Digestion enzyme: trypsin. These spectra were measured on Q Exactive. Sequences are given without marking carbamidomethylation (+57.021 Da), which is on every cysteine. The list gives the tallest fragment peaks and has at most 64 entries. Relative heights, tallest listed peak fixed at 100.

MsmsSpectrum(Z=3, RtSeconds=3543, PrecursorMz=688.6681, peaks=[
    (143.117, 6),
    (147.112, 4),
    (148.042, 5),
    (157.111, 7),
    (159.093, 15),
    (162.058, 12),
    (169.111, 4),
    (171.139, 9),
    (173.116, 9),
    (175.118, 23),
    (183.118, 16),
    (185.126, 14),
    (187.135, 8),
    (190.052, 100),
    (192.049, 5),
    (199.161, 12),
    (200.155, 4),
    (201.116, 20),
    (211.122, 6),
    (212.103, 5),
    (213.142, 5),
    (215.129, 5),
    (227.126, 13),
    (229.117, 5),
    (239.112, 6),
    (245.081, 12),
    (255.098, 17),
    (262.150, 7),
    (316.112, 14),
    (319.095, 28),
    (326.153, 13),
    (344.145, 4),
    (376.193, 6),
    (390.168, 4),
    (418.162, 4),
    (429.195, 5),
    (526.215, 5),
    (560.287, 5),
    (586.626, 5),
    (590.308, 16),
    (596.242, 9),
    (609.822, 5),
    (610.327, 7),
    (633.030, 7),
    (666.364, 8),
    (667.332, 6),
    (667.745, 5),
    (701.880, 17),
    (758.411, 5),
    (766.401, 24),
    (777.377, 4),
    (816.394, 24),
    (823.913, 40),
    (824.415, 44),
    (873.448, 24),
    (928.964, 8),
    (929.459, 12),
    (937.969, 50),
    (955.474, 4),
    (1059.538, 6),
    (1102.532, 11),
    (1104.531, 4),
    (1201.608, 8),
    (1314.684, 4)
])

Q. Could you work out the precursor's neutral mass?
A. (m/z − 1.00728) × 3 = 2062.982 Da.

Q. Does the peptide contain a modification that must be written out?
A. Yes. Modification entry: acetylation on the N-terminus and oxidation on M1.

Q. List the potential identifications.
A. [Acetyl]-M[Oxidation]EVDEALVFRPEWTQR (90%)

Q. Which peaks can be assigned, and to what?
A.
175.118  y1
816.394  y6
560.287  y8++
609.822  y9++
666.364  y10++
701.880  y11++
766.401  y12++
823.913  y13++
873.448  y14++
937.969  y15++
190.052  b1
319.095  b2
418.162  b3
955.474  y7-NH3
1102.532  y8-NH3
1201.608  y9-NH3
1314.684  y10-NH3
928.964  y15-H2O++
929.459  y15-NH3++
255.098  b2-CH4SO
162.058  a1
390.168  a3
667.332  precursor-CH4SO+++
185.126  internal-AL
229.117  internal-EV
316.112  internal-DEA
344.145  internal-EVD
429.195  internal-DEAL
159.093  Imm-W
610.327  y9++ iso1
824.415  y13++ iso1

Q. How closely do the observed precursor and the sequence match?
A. The m/z should be 688.6667 in theory, so the error is +2.1 ppm.

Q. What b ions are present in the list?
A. b1, b2 and b3.